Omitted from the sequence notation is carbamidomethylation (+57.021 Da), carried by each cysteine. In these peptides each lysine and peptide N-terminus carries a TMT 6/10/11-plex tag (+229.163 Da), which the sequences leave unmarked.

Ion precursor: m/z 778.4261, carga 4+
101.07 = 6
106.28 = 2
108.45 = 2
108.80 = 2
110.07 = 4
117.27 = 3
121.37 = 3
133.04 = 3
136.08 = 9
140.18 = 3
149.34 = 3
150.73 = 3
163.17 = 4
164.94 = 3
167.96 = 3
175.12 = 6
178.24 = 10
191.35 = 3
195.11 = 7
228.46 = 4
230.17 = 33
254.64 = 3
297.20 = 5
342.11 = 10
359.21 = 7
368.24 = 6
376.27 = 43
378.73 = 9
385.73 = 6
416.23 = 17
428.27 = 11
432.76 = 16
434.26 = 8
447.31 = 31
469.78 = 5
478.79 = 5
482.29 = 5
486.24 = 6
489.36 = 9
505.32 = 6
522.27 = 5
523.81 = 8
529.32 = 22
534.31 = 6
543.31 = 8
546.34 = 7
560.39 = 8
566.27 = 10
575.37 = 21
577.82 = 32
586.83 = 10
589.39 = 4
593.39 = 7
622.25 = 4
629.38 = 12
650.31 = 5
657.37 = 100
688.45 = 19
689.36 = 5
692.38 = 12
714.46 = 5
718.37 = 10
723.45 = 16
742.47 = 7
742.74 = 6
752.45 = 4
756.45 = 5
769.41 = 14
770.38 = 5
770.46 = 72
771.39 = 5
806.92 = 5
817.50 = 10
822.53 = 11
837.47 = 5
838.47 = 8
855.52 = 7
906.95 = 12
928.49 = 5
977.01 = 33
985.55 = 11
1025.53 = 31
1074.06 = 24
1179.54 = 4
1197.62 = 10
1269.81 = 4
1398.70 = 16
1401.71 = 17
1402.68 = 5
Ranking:
1. GELQLPPPPPPGHYGAWAAQELQAK - secure
Mods: only the fixed ones
Calculated mass: 3109.6755 Da
Source protein: PSP proline-rich domain-containing protein (SF3B2, A0ABI8ART7)
Neutral mass: 3109.675 Da
Residues whose order the peaks leave open: G1-E2, P10-Q20
Assigned peaks: imm Q = 101.07, imm H = 110.07, imm Y = 136.08, internal-PP = 195.11, whole tag = 230.17, y1 = 376.27, b2 = 416.23, y2 = 447.31, internal-PPPGH = 486.24, b3 = 529.32, y3 = 575.37, a4 = 629.38, b4 = 657.37, y4 = 688.45, y11-H2O^2 = 692.38, a5 = 742.47, b5-H2O = 752.45, b5 = 770.46, y5 = 817.50, y16^2 = 977.01, y17^2 = 1025.53, y18^2 = 1074.06

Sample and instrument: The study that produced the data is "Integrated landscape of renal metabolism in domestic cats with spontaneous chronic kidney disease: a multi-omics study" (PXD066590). The sample was prepared from Felis catus. Recorded for this sample: material: kidney cortex. The sample was digested using trypsin. Run on Orbitrap Fusion Lumos.